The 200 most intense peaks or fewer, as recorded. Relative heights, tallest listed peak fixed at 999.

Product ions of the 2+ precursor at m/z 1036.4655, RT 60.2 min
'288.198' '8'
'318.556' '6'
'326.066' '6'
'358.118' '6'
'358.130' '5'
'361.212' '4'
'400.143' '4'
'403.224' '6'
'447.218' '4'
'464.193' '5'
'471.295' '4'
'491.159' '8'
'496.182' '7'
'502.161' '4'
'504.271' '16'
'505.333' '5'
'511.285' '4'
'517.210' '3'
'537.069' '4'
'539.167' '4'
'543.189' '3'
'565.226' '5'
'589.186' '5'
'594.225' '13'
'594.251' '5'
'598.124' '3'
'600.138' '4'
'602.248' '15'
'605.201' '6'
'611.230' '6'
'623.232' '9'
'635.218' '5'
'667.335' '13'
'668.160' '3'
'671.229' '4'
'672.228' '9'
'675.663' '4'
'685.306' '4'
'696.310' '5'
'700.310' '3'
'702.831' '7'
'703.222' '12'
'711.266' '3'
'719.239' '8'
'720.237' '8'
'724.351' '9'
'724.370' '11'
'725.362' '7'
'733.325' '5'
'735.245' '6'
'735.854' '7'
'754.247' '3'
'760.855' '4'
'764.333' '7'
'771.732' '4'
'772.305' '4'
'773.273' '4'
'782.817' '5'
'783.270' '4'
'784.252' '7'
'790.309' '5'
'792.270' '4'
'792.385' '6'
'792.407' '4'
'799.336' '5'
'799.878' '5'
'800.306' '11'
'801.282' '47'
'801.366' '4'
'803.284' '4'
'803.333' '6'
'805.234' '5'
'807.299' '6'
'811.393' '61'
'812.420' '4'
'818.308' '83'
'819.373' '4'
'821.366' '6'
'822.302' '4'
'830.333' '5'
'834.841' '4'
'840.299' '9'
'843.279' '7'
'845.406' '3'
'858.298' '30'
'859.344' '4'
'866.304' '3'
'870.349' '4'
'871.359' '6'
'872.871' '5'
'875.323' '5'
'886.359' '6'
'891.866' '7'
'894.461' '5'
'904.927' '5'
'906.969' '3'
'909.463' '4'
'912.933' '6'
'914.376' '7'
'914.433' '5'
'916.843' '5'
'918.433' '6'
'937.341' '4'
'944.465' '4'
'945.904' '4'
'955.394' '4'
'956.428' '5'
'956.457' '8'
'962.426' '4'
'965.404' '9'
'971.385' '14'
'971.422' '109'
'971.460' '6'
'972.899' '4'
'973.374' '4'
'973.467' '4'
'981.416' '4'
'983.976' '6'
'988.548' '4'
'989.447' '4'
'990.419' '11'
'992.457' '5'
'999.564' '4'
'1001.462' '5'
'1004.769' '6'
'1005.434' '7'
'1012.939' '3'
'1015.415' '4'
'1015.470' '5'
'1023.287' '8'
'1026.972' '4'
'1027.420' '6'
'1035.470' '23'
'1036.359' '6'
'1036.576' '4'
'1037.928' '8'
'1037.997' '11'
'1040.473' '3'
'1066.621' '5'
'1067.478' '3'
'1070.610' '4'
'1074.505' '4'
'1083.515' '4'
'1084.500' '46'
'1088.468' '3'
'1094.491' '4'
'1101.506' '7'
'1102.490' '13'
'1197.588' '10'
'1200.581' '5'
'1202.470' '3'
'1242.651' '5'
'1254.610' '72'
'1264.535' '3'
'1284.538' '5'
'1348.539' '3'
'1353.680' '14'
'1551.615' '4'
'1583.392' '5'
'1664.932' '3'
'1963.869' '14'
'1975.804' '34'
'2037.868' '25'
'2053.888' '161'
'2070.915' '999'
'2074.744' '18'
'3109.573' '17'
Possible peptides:
1) C[Carbamidomethyl]SQDNNVGLIC[Carbamidomethyl]SGYTDLR (0.90)
Elemental formula: C83H134N26O32S2
Mass error: +3.2 ppm
Share of listed intensity explained: 22%
Bonds covered: 12 of 17
Measured neutral mass: 2070.916 Da
Fragment annotation:
m/z 358.118: b3-18
m/z 403.224: y3
m/z 491.159: b4
m/z 504.271: y4
m/z 605.201: b5
m/z 667.335: y5
m/z 719.239: b6
m/z 790.309: a7
m/z 801.282: b7-17
m/z 811.393: y7
m/z 818.308: b7
m/z 858.298: b8-17
m/z 875.323: b8
m/z 912.933: y16^2
m/z 971.385: b9-17
m/z 971.422: y8
m/z 1067.478: y9-17
m/z 1084.500: y9
m/z 1101.506: b10
m/z 1197.588: y10
m/z 1254.610: y11
m/z 1353.680: y12
m/z 1551.615: b14-17

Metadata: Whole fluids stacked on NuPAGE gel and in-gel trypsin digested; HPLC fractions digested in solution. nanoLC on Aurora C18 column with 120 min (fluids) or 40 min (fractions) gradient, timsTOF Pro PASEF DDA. Proteins were cut into peptides with trypsin. The mass spectrometer was timsTOF Pro.